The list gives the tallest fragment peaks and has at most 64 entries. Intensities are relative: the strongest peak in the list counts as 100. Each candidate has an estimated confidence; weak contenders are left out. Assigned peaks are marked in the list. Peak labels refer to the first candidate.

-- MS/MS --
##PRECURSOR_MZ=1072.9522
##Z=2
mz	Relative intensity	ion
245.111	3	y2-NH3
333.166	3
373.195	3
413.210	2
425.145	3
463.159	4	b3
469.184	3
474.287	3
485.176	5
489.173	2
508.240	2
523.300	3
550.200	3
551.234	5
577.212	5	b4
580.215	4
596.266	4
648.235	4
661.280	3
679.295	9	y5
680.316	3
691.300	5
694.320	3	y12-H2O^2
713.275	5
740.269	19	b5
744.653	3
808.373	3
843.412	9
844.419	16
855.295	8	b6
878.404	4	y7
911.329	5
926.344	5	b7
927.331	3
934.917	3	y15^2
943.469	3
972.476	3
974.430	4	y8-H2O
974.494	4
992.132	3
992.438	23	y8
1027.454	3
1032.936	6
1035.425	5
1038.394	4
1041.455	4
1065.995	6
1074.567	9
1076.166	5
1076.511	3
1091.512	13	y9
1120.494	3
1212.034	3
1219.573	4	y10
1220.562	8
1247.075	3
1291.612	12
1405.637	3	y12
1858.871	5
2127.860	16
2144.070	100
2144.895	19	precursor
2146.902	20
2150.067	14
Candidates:
* M[Oxidation]EWNYDAQVNAQQW[Dioxidation]ADK (prob. 0.80)

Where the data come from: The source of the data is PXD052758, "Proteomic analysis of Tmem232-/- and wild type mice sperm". Sampled organism(s): Mus musculus. Experimental condition: material: sperm from caudal epididymis; time: 8 weeks old; multiplexed genotypes: Tmem232 knockout and wild type. The enzyme used for digestion was trypsin. Analysis was carried out on timsTOF Pro. Note that fragments of known charge are reported as if singly charged.